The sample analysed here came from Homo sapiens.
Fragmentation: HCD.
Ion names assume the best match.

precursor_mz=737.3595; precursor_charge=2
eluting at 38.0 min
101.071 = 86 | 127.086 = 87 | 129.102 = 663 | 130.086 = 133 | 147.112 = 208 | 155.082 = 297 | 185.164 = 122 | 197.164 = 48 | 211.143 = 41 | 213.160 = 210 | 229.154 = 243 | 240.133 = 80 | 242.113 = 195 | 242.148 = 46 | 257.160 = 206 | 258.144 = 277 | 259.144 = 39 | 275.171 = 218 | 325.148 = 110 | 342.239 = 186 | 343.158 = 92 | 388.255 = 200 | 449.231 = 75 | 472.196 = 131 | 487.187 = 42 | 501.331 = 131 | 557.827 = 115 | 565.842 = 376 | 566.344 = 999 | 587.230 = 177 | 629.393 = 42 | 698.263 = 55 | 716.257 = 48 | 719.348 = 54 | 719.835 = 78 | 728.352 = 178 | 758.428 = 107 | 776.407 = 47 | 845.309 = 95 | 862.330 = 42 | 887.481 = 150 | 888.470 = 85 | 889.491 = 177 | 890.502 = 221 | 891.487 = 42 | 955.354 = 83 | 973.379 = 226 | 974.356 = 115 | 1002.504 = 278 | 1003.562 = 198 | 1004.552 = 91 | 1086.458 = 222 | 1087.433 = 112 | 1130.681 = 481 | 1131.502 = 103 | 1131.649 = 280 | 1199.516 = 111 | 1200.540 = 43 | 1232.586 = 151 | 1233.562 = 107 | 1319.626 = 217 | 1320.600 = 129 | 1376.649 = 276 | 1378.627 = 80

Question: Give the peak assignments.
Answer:
101.07 → Q immonium
127.09 → a2
129.10 → y1-H2O
130.09 → y1-NH3
147.11 → y1
155.08 → b2
242.11 → b3
242.15 → QL internal
257.16 → y2-H2O
258.14 → y2-NH3
275.17 → y2
325.15 → b4-H2O
343.16 → b4
388.26 → y3
472.20 → b5
501.33 → y4
587.23 → b6
629.39 → y5
698.26 → b7-H2O
728.35 → parent-H2O^2
758.43 → y6
845.31 → b8
887.48 → y7
955.35 → b9-H2O
973.38 → b9
1002.50 → y8
1086.46 → b10
1232.59 → y10
1319.63 → y11
1376.65 → y12

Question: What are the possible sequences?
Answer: PGSTEDEEQLLQK
Chance of being right: 99%
Alternative assignments: -

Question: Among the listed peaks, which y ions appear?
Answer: y1, y2, y3, y4, y5, y6, y7, y8, y10, y11 and y12.